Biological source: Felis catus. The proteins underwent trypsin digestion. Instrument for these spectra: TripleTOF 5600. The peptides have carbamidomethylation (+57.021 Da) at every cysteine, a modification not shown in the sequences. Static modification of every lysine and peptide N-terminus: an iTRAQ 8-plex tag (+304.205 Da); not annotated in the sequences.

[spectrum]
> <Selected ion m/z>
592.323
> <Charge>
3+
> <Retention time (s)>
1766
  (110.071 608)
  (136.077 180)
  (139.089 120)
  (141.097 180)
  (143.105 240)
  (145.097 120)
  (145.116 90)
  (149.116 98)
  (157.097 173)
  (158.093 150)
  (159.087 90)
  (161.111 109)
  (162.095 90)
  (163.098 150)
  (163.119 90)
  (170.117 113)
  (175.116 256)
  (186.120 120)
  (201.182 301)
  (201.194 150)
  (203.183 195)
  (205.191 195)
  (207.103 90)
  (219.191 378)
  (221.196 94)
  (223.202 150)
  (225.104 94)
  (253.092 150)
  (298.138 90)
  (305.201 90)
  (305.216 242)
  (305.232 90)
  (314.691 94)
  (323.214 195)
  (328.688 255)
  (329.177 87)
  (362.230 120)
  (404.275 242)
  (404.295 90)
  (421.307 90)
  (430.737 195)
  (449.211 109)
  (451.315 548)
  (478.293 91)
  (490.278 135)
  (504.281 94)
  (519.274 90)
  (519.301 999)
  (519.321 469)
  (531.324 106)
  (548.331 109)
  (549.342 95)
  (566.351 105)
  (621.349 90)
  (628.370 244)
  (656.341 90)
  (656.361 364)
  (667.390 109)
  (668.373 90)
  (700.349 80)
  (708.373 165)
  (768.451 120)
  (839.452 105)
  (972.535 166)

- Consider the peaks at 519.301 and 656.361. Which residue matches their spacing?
  For a gap of 137.060, the match is histidine (H), with residue mass 137.059.

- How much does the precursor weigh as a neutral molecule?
  Computed: 1773.947 Da. Method: (m/z − 1.00728) × 3.

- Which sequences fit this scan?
  VDHFGFTTDK, 99%

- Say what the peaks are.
  451.315 = y1; 566.351 = y2; 667.390 = y3; 768.451 = y4; 972.535 = y6; 404.275 = b1; 519.301 = b2; 656.361 = b3; 328.688 = b3++; 430.737 = b5++; 548.331 = y2-H2O; 628.370 = a3; 110.071 = immonium H

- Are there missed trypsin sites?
  Count: 0.

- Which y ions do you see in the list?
  y1, y2, y3, y4 and y6.

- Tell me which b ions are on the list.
  b1, b2, b3 and b5.